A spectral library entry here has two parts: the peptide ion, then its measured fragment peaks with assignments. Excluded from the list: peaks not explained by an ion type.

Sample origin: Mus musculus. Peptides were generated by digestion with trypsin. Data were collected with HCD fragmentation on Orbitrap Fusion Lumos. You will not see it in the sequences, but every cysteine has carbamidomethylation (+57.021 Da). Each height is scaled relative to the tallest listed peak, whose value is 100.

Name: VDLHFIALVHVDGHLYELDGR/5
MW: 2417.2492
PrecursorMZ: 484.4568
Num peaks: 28
175.119 9 y1
232.140 74 y2
310.114 6 internal-DGH
347.167 18 y3
366.176 35 internal-DLH
398.217 8 internal-LHF
409.182 6 internal-HVDG
460.252 38 y4
470.898 16 y12^3
513.250 13 internal-DLHF
530.269 7 y9^2
565.293 8 y15^3
571.284 8 y5-H2O
587.781 6 y10^2
589.294 79 y5
637.313 24 y11^2
705.845 34 y12^2
708.887 6 b13^2
752.359 100 y6
755.379 13 y13^2
796.436 7 b7
811.913 8 y14^2
847.432 19 y15^2
865.441 26 y7
909.521 15 b8
1059.516 8 y9
1174.550 13 y10
1273.612 8 y11
Posterior probability: 0.99

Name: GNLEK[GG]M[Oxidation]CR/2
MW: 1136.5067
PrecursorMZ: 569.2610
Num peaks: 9
172.072 100 b2
175.119 31 y1
285.156 42 b3
335.150 34 y2
482.185 58 y3
483.732 47 y6^2
560.747 24 prec-NH3^2
724.324 68 y4
853.367 97 y5
Posterior probability: 0.99

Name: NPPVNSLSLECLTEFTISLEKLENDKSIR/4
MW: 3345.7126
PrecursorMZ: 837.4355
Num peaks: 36
173.129 10 internal-SL-CO
175.119 12 y1
184.108 13 a2
201.124 10 internal-SL
311.171 11 internal-PVN
408.223 9 b4
503.329 14 y4
522.265 9 b5
609.307 10 b6
616.339 12 y10^2
705.359 11 b7-NH3
716.390 20 y12^2
722.381 9 b7
732.393 13 y6
772.937 18 y13^2
791.403 22 b8-H2O
809.408 23 b8
823.458 32 y14^2
861.442 23 y7
888.475 9 y15-NH3^2
896.999 55 y15^2
922.501 19 b9
961.511 44 y16^2
974.515 28 y8
1012.038 100 y17^2
1033.542 10 b10-H2O
1034.521 15 b10-NH3
1051.544 31 b10
1068.571 34 y18^2
1102.611 25 y9
1148.583 31 y19^2
1204.605 13 y20-NH3^2
1231.643 19 y10
1313.166 16 y22^2
1344.744 13 y11
1431.781 22 y12
Posterior probability: 0.98

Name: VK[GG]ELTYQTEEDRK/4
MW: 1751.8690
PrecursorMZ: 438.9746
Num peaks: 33
147.113 10 y1
152.110 7 y2^2
203.102 8 internal-TE-CO
231.097 7 internal-TE
292.128 17 internal-YQ
303.214 38 y2
329.660 8 y5-H2O^2
342.213 13 b2
372.186 6 internal-K[GG]E
389.188 23 y6^2
418.240 24 y3
444.213 43 y7-H2O^2
444.709 73 y7-NH3^2
453.220 10 y7^2
471.256 28 b3
485.271 10 internal-K[GG]EL
525.743 9 y8-H2O^2
529.276 8 y4-H2O
534.753 34 y8^2
547.285 39 y4
576.268 9 y9-H2O^2
584.342 17 b4
585.275 21 y9^2
658.315 7 y5-H2O
667.372 10 b5-H2O
676.326 44 y5
685.383 16 b5
697.833 8 y11-NH3^2
760.338 8 y6-NH3
777.374 100 y6
888.408 24 y7-NH3
905.430 44 y7
1068.500 10 y8
Posterior probability: 0.99